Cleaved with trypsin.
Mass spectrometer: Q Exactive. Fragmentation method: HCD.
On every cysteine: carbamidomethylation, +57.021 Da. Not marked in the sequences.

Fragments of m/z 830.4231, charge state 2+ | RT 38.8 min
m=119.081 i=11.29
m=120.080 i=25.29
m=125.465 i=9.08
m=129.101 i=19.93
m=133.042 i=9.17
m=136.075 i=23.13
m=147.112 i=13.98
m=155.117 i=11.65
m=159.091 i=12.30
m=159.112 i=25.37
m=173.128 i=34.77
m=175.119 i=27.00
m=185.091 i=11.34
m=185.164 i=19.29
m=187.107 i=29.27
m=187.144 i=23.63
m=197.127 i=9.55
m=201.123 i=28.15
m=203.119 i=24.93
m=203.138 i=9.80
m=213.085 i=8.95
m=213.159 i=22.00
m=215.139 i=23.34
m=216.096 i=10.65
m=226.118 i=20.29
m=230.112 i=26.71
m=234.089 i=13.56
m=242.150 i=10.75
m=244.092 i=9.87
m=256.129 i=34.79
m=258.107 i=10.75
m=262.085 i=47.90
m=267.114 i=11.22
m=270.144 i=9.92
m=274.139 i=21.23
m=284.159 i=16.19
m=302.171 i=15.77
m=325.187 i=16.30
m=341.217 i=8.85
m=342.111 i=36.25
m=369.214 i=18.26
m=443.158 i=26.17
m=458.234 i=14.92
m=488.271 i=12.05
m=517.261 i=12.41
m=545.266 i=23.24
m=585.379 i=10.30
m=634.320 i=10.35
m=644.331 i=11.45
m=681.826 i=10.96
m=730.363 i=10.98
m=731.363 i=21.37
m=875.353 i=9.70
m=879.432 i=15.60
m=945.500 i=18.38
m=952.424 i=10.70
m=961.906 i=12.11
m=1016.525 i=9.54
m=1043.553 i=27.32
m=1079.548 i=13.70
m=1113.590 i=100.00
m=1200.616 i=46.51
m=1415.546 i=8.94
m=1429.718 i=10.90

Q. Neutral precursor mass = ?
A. The neutral mass is 1658.832 Da, from (m/z − 1.00728) × 2.

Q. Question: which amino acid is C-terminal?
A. Arginine, R.

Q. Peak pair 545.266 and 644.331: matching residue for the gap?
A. With a residue mass of 99.068, valine (V) matches the gap of 99.065.

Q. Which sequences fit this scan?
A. VMTQSPATLSVSPGER
Est. probability: 0.99

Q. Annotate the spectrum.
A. 175.119 y1 | 203.119 a2 | 256.129 internal SPA | 270.144 internal PAT | 274.139 internal SVS | 284.159 internal VSP | 302.171 internal TLS | 458.234 y4 | 545.266 y5 | 644.331 y6 | 731.363 y7 | 945.500 y9 | 1113.590 y11 | 1200.616 y12 | 1429.718 y14

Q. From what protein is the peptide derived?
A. Immunoglobulin kappa variable 3D-15 (IGKV3D-15, A0A087WSY6), residues 23 to 38 (other genes whose proteins hold it: 1).

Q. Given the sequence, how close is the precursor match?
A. theoretical_mz=830.4222; error=+1.1 ppm.

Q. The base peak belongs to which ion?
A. The identity of the m/z 1113.590 peak is y11: the last 11 residues (PATLSVSPGER), charge 1+.

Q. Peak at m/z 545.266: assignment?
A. That's y5 at m/z 545.266, in other words the last 5 residues (SPGER), charge 1+.